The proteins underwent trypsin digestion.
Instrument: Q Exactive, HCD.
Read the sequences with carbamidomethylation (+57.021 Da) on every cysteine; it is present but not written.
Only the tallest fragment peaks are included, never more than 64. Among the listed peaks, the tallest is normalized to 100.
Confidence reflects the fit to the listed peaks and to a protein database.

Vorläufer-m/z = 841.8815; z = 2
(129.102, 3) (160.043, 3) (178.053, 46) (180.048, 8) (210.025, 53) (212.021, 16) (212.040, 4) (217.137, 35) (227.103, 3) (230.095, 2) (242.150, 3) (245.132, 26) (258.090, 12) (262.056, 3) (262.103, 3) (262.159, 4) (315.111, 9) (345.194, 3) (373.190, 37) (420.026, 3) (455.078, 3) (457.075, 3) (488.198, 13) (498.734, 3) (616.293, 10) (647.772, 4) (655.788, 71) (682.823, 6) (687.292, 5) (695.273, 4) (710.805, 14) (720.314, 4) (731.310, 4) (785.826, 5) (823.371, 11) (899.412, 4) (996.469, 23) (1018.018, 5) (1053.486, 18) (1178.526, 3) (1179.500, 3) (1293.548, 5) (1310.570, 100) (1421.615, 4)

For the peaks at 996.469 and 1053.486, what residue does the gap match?
Observed 57.017, residue mass 57.021, matched to glycine (G).

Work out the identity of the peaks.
{"262.103": "y2 +EN", "488.198": "y4 +PE", "616.293": "y5 +K", "731.310": "y6 +D", "899.412": "y8 +PA", "996.469": "y9 +P", "498.734": "y9^2", "1053.486": "y10 +G", "1310.570": "y12 +PC", "655.788": "y12^2", "245.132": "b2 +ML", "373.190": "b3 +Q", "687.292": "b6 +PCG", "1293.548": "y12-NH3", "1421.615": "y13-NH3", "710.805": "y13-H2O^2", "1178.526": "b11-NH3", "217.137": "a2", "345.194": "a3", "227.103": "PE internal", "230.095": "PC-CO internal", "242.150": "LQ internal", "258.090": "PC internal", "315.111": "PCG internal"}

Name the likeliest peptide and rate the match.
MLQPCGPPADKPEEN
Confidence: high, 99%
Could also be: none in contention

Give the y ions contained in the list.
y2, y4, y5, y6, y8, y9, y10 and y12.

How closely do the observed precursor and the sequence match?
That is an error of +2.6 ppm, since the calculated m/z is 841.8793.